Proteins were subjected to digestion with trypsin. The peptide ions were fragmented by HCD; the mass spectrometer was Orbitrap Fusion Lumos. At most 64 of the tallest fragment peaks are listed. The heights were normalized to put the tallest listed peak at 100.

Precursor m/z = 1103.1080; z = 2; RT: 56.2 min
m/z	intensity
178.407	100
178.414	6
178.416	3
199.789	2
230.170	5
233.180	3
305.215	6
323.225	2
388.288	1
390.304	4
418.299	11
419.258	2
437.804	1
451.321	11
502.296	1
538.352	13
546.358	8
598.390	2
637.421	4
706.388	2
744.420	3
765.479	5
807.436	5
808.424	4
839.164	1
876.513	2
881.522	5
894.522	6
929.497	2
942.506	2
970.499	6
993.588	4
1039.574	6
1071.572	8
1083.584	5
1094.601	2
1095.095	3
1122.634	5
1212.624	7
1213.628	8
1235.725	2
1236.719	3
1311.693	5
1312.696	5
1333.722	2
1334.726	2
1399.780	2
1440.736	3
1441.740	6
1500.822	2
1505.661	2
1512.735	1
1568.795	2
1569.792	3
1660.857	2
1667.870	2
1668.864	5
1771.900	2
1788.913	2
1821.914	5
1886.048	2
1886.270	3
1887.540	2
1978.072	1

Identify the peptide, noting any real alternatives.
{"[+304.2071]-LQC[+57.0215]TYIEVEQVSK[+304.2071]": 0.99}

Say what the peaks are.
{"305.22": "tag ion", "390.30": "a1", "418.30": "b1", "451.32": "y1", "538.35": "y2", "546.36": "b2", "637.42": "y3", "706.39": "b3", "765.48": "y4", "807.44": "b4", "876.51": "y5-H2O", "894.52": "y5", "942.51": "a5", "970.50": "b5", "993.59": "y6", "1083.58": "b6", "1094.60": "precursor-NH3++", "1095.10": "precursor-NH3++ isotope", "1122.63": "y7", "1212.62": "b7", "1213.63": "b7 isotope", "1235.73": "y8", "1236.72": "y8 isotope", "1311.69": "b8", "1312.70": "b8 isotope", "1440.74": "b9", "1568.80": "b10", "1569.79": "b10 isotope", "1667.87": "b11"}

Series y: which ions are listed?
y1, y2, y3, y4, y5, y6, y7 and y8.

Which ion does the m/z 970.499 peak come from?
The peak at m/z 970.499 is the ion b5, which here means the first 5 residues (LQCTY), charge 1+.